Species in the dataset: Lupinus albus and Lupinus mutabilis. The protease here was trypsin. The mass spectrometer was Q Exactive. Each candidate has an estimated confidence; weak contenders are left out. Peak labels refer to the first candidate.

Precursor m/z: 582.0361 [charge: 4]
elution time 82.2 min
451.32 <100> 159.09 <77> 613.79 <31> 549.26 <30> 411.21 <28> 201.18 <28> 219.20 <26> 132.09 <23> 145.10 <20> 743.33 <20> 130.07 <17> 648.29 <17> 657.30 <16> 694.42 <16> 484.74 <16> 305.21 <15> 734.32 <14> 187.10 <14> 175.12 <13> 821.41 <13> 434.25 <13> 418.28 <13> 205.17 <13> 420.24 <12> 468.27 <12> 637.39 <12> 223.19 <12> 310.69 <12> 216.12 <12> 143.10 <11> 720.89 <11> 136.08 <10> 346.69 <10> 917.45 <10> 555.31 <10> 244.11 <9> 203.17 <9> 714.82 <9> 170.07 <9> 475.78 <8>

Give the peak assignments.
y1: 451.32
y2: 637.39
y3: 694.42
b1: 468.27
b2: 555.31
b3++: 346.69
b4: 821.41
b4++: 411.21
b5++: 484.74
b6++: 549.26
b7++: 613.79
b8++: 657.30
y2-NH3++: 310.69
b8-H2O++: 648.29
b10-NH3++: 734.32
Imm-Y: 136.08
Imm-W: 159.09
whole tag: 305.21

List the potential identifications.
(itraq8)-YSHEFEESNGFGWK(itraq8)
Estimated confidence: 0.90

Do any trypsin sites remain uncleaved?
Missed sites: 0.

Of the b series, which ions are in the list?
b1, b2, b3, b4, b5, b6, b7 and b8.